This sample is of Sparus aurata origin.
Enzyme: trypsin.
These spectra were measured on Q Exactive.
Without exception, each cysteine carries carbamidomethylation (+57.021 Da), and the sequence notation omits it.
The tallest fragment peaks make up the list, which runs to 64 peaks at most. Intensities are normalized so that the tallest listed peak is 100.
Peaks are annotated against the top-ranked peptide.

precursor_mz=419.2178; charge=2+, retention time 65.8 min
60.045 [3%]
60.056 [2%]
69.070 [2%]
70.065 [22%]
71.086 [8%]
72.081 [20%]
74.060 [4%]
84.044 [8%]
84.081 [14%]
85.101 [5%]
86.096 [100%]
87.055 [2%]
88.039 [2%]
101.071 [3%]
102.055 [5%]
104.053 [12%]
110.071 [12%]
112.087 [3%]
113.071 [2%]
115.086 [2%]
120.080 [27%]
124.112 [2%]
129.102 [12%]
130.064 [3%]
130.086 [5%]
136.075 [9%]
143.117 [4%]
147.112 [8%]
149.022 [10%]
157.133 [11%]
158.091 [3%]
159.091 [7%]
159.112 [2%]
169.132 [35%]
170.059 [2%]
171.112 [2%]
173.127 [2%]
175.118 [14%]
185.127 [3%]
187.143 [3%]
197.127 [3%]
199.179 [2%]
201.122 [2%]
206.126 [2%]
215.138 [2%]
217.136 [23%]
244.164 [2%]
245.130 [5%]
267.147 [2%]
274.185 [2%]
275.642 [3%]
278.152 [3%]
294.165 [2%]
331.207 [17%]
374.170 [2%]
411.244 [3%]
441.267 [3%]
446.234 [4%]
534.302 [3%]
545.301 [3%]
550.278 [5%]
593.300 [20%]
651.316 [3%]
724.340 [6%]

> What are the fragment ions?
175.118	y1
274.185	y2
331.207	y3
446.234	y4
593.300	y5
724.340	y6
245.130	b2
158.091	y1-NH3
217.136	a2
72.081	imm(V)
86.096	imm(L/I)
88.039	imm(D)
104.053	imm(M)
112.087	imm(R-NH3)
120.080	imm(F)

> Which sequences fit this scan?
LMFDGVR 0.99

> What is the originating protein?
Desmoplakin b (LOC115591463, A0A671W225), residues 2428 to 2434.

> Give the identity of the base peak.
Assignment for m/z 86.096: imm(L/I), i.e. the immonium ion of leucine or isoleucine.

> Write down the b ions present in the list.
b2.